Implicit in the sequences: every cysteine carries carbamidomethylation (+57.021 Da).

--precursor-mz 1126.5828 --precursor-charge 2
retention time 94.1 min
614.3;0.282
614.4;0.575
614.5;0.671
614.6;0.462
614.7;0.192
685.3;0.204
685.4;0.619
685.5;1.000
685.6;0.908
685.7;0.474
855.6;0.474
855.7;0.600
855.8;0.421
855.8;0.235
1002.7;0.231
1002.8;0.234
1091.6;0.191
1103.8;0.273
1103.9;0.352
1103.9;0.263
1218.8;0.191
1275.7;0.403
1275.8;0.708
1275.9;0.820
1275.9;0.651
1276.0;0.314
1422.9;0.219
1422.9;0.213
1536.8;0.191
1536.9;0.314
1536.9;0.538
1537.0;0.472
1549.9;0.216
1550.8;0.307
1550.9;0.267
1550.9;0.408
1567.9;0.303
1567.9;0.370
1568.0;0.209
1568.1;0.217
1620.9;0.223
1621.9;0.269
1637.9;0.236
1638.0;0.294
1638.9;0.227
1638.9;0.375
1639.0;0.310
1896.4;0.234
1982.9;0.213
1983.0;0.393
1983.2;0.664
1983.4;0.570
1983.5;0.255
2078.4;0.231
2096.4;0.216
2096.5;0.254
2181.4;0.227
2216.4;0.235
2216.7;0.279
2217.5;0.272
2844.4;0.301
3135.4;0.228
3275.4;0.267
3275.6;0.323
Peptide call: GVISSGNTNFGDTFGIAGPIISK
Estimated confidence: near certain, 99%
Other candidates: -
Modified residues: none
Elemental formula: C100H158N26O33
Theoretical neutral mass: 2251.1485 Da
Cleavages seen: 13 of 22
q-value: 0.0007
Neutral mass: 2251.151 Da
Order not shown by the fragments: G1-V2, S5-N7, G15-I16, G18-K23
Interpreted peaks: 614.5 (y6) | 685.5 (y7) | 855.7 (y9) | 1002.8 (y10) | 1103.9 (y11) | 1218.8 (y12) | 1275.9 (y13) | 1422.9 (y14) | 1536.9 (y15) | 1549.9 (b16-H2O) | 1550.9 (b16-NH3) | 1567.9 (b16) | 1620.9 (b17-H2O or y16-NH3) | 1621.9 (b17-NH3) | 1638.0 (y16) | 1638.9 (b17) | 1896.4 (y19) | 1983.2 (y20) | 2078.4 (y21-H2O or a22) | 2096.4 (y21)

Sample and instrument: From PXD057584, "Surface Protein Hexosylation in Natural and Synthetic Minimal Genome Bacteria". Organisms in this study: Mycoplasmoides genitalium G37 and Mycoplasma mycoides subsp. capri str. GM12. The sample: strain: JCVI-Syn3A; material: membrane-enriched cell fraction; genotype: synthetic minimal genome; medium: SP4 medium with 3 mg/mL maltose; time: stationary phase; extract: trypsin/Lys-C digest, C18 cleanup. The peptides result from digestion with trypsin. Source instrument: LTQ Orbitrap Velos Pro. The fragment scans are low resolution (about ±0.5 m/z).